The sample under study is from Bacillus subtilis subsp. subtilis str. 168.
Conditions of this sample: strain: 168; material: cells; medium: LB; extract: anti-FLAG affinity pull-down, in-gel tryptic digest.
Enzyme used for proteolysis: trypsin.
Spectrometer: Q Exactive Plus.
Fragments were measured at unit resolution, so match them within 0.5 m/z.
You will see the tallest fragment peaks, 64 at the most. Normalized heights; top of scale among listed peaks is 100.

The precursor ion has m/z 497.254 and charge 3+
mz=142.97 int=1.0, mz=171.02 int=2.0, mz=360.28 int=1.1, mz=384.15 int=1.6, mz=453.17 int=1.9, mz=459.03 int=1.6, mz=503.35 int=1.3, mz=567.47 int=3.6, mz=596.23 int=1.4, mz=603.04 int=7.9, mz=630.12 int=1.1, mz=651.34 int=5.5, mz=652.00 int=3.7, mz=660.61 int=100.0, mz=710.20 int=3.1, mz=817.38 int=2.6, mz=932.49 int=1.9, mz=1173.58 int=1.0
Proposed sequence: AVDAERETDDLKK
Confidence in the match: almost certain, 99%
Formula: C61H104N18O25; Theoretical neutral mass: 1488.7420 Da; Matched intensity: 85%; Bonds covered: 5 of 12; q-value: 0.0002; Organism: Bacillus subtilis; Observed mass: 1488.740 Da; Residues whose order the peaks leave open: E5-D9, D10-K13
Peak identities: 503.35 (y4+); 567.47 (y9++); 603.04 (y10++); 651.34 (y11-H2O++); 660.61 (y11++); 710.20 (y12++)